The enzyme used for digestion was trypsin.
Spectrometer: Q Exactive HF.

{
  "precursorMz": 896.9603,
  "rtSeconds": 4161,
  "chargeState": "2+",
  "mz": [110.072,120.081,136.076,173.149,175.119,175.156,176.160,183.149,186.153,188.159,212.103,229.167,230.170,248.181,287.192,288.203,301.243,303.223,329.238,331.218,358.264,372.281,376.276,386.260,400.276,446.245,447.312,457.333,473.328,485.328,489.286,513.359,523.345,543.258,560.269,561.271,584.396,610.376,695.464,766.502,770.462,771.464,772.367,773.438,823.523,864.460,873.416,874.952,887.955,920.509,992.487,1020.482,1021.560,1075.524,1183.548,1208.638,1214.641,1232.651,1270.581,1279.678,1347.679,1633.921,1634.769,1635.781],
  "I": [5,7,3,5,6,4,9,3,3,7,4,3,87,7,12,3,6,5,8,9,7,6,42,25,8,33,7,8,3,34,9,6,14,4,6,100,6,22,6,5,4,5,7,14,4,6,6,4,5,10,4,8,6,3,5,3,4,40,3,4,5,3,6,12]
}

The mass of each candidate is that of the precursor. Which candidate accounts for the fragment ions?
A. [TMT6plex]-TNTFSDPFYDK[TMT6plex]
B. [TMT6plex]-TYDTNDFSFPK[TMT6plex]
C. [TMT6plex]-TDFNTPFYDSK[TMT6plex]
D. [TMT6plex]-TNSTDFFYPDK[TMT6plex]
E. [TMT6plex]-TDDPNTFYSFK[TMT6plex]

Answer: E, [TMT6plex]-TDDPNTFYSFK[TMT6plex]. b and y ions matched in the spectrum: 3 for A, 3 for B, 4 for C, 2 for D and 16 for E.

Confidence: almost certain, 99%
Labelled peaks:
| m/z | ion |
|---|---|
| 561.271 | b3 |
| 230.170 | cleaved tag |
| 376.276 | y1 |
| 1232.651 | y8 |
| 446.245 | b2 |
| 610.376 | y3 |
| 523.345 | y2 |
| 773.438 | y4 |
| 920.509 | y5 |
| 331.218 | b1 |
| 1020.482 | b7 |
| 772.367 | b5 |
| 358.264 | y1-H2O |
| 120.081 | Imm-F |
| 873.416 | b6 |
| 1021.560 | y6 |
| 1183.548 | b8 |
| 303.223 | a1 |
| 887.955 | parent-H2O²⁺ |
| 1347.679 | y9 |
| 1214.641 | y8-H2O |
| 992.487 | a7 |
| 212.103 | internal PN |
| 543.258 | b3-H2O |
| 136.076 | Imm-Y |
| 1270.581 | b9 |